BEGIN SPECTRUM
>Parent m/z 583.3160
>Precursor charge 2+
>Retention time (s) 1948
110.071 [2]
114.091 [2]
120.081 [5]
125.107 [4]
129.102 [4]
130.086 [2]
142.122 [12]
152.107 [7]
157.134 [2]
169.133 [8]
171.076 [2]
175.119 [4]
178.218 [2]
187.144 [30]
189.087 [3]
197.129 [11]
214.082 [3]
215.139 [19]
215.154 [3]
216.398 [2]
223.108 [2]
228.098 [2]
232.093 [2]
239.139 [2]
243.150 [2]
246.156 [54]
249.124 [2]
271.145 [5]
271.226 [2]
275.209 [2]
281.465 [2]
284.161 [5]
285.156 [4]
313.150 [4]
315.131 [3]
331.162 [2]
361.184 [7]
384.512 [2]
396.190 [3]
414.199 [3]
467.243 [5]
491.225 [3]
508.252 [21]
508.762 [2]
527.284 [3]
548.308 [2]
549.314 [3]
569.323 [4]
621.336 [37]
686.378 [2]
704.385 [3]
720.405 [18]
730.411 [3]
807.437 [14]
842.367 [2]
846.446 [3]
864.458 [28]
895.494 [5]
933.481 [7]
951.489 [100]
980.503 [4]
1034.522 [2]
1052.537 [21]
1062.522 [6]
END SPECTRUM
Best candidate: LTSGSVLFDAR (secure, 99%)
Calculated monoisotopic mass: 1164.6139 Da; Mass error: +3.1 ppm; Bonds covered: 10 of 10; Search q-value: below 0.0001; From protein: DUF6443 domain-containing protein (Fjoh_2668, A5FGI4); Protein positions: 1579-1589; Taxon: Flavobacterium johnsoniae; Residues whose order the peaks leave open: none
What each peak is: [(951.489, "y9"), (246.156, "y2"), (621.336, "y5"), (187.144, "a2"), (864.458, "y8"), (1052.537, "y10"), (508.252, "y4"), (215.139, "b2"), (720.405, "y6"), (807.437, "y7"), (197.129, "b2-H2O"), (361.184, "y3"), (933.481, "y9-H2O"), (284.161, "b3-H2O"), (467.243, "y9-H2O^2"), (120.081, "Imm-F"), (175.119, "y1"), (214.082, "internal SGS-H2O"), (527.284, "b6-H2O"), (491.225, "y4-NH3"), (189.087, "internal TS"), (846.446, "y8-H2O"), (331.162, "internal SGSV"), (1034.522, "y10-H2O"), (232.093, "internal SGS"), (171.076, "internal TS-H2O")]

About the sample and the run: The biological source of the sample is Flavobacterium johnsoniae UW101. The proteins underwent trypsin digestion. Instrument for these spectra: Orbitrap Fusion Lumos.